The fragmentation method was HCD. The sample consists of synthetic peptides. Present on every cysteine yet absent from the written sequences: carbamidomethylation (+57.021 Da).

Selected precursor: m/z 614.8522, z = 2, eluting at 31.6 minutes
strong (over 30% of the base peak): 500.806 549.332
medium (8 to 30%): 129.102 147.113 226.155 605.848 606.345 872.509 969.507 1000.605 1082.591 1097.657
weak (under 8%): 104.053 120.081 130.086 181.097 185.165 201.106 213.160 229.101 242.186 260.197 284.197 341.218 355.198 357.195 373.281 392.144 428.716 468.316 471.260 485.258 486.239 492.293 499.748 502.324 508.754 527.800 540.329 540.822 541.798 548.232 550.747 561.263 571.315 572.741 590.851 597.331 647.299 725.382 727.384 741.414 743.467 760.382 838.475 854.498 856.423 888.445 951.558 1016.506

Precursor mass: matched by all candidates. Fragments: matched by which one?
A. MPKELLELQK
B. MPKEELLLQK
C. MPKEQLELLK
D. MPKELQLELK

C, that is, MPKEQLELLK.

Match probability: 99%
Peak annotations: {"104.053": "immonium M", "129.102": "y1-H2O", "130.086": "y1-NH3", "147.113": "y1", "201.106": "a2", "226.155": "PK internal", "229.101": "b2", "242.186": "y2-H2O", "260.197": "y2", "355.198": "PKE internal", "357.195": "b3", "373.281": "y3", "428.716": "b7²⁺", "485.258": "b8²⁺", "486.239": "b4", "492.293": "y8-NH3²⁺", "500.806": "y8²⁺", "502.324": "y4", "540.329": "y9-H2O²⁺", "540.822": "y9-NH3²⁺", "541.798": "b9²⁺", "549.332": "y9²⁺", "605.848": "precursor-H2O²⁺", "606.345": "precursor-NH3²⁺", "725.382": "PKEQLE internal", "727.384": "b6", "743.467": "y6", "854.498": "y7-H2O", "856.423": "b7", "872.509": "y7", "969.507": "b8", "1000.605": "y8", "1082.591": "b9", "1097.657": "y9"}